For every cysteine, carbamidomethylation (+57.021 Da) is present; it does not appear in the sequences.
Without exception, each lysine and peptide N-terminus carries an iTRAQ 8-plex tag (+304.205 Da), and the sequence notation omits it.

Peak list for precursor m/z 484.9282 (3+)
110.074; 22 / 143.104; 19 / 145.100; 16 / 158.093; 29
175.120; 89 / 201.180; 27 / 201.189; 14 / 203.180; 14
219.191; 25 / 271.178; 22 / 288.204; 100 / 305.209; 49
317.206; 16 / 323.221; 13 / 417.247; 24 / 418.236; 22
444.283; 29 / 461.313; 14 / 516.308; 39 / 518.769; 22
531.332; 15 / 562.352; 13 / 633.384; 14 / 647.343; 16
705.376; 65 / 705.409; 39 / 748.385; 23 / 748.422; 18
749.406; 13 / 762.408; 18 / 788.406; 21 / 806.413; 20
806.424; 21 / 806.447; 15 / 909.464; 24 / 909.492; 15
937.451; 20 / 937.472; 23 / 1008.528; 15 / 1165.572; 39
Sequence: REDTMVEIR
Match probability: 0.99
Close rivals: n/a
PTMs: only the fixed ones
Share of listed intensity explained: 60%
Bond coverage: 7 of 8
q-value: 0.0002
Observed mass: 1451.763 Da
Order not shown by the fragments: E2-D3
Fragment annotation:
110.074; 22 <?> / 143.104; 19 <?> / 145.100; 16 <?> / 158.093; 29 <y1-NH3>
175.120; 89 <y1> / 201.180; 27 <?> / 201.189; 14 <?> / 203.180; 14 <?>
219.191; 25 <?> / 271.178; 22 <y2-NH3> / 288.204; 100 <y2> / 305.209; 49 <tag ion>
317.206; 16 <?> / 323.221; 13 <?> / 417.247; 24 <y3> / 418.236; 22 <?>
444.283; 29 <?> / 461.313; 14 <b1> / 516.308; 39 <y4> / 518.769; 22 <b6²⁺>
531.332; 15 <?> / 562.352; 13 <a2> / 633.384; 14 <?> / 647.343; 16 <y5>
705.376; 65 <b3> / 705.409; 39 <?> / 748.385; 23 <y6> / 748.422; 18 <?>
749.406; 13 <?> / 762.408; 18 <?> / 788.406; 21 <b4-H2O> / 806.413; 20 <?>
806.424; 21 <b4> / 806.447; 15 <?> / 909.464; 24 <a5> / 909.492; 15 <?>
937.451; 20 <?> / 937.472; 23 <b5> / 1008.528; 15 <?> / 1165.572; 39 <b7>

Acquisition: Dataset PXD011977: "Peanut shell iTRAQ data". Material from Arachis hypogaea was analysed. Cleavage enzyme: trypsin. These spectra were measured on TripleTOF 5600.